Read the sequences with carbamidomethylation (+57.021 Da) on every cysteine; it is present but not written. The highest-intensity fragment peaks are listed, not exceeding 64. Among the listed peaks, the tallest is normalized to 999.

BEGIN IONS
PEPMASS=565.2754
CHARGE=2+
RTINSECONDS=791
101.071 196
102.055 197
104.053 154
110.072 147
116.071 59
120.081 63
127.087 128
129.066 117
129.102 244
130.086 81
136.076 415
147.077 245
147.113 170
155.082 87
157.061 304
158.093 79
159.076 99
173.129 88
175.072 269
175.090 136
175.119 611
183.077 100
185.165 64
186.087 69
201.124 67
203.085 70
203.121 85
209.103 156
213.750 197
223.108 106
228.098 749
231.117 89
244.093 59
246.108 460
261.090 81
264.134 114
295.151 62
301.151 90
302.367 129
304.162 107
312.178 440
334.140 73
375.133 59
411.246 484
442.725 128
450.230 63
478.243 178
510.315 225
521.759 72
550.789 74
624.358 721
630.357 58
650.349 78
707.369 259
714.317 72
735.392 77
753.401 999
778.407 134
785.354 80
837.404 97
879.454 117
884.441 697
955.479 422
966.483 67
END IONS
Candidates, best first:
  SSAMENVVHR, probability 99%
Chemical formula: C45H76N16O16S
Calculated monoisotopic mass: 1128.5346 Da
Mass error: +1.5 ppm
Bond coverage: 9 of 9
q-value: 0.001
Measured neutral mass: 1128.536 Da
Residues whose order the peaks leave open: none
Peak labels: 102.055 imm. E | 104.053 imm. M | 110.072 imm. H | 147.077 a2 | 157.061 b2-18 | 158.093 y1-17 | 159.076 internal-SA | 175.072 b2 | 175.090 internal-AM-28 | 175.119 y1 | 203.085 internal-AM | 228.098 b3-18 | 244.093 internal-EN | 246.108 b3 | 261.090 internal-ME | 295.151 y2-17 | 312.178 y2 | 375.133 internal-MEN | 411.246 y3 | 442.725 y7(2+) | 478.243 y8(2+) | 510.315 y4 | 521.759 y9(2+) | 624.358 y5 | 735.392 y6-18 | 753.401 y6 | 884.441 y7 | 955.479 y8

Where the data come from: Sample organism: Legionella pneumophila. Cleavage enzyme: trypsin. The spectra come from Q Exactive, and fragmentation was by HCD.